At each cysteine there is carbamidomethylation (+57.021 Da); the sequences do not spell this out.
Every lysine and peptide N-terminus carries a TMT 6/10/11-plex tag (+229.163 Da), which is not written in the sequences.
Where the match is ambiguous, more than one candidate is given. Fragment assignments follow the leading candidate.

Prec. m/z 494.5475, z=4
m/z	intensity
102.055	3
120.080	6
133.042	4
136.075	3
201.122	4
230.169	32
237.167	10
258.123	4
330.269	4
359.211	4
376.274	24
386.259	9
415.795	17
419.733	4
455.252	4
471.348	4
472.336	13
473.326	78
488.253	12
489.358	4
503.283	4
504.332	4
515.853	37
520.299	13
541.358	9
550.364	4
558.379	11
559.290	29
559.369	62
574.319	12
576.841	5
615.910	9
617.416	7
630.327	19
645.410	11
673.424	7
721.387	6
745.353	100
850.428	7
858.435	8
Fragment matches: {"y1 +K": 376.274, "y2 +P": 473.326, "y2²⁺": 237.167, "y3²⁺ +K": 415.795, "y4²⁺ +L": 472.336, "y5²⁺ +S": 515.853, "y6²⁺ +S": 559.369, "y7²⁺ +L": 615.910, "y8²⁺ +D": 673.424, "b1 +E": 359.211, "b2 +E": 488.253, "b3 +A": 559.290, "b4 +A": 630.327, "b5 +D": 745.353, "b6 +L": 858.435, "y6-H2O²⁺": 550.364, "int(LS)": 201.122, "int(LK)": 471.348, "int(SLK)": 558.379, "int(SSLK)": 645.410, "immonium E": 102.055, "cleaved tag": 230.169}
Candidate peptides:
* EEAADLSSLKPK [firm]
Mods: only the fixed ones | Molecular formula: C79[13C]12H154N17[15N]3O27 | Intensity explained: 82% | Bonds covered: 11 of 11 | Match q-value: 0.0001 | From protein: Peroxiredoxin-like 2A (PRXL2A, A0ABI7Z931) | Position in protein: 144-155 | Order not shown by the fragments: none

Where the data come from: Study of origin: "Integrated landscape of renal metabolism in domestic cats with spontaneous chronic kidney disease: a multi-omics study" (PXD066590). Species of origin: Felis catus. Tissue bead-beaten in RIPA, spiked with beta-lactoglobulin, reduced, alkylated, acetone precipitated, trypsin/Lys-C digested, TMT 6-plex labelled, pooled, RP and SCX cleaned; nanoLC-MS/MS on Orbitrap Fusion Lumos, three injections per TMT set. The sample: material: kidney cortex. Proteins were cut into peptides with trypsin. Tandem mass spectra were obtained on Orbitrap Fusion Lumos.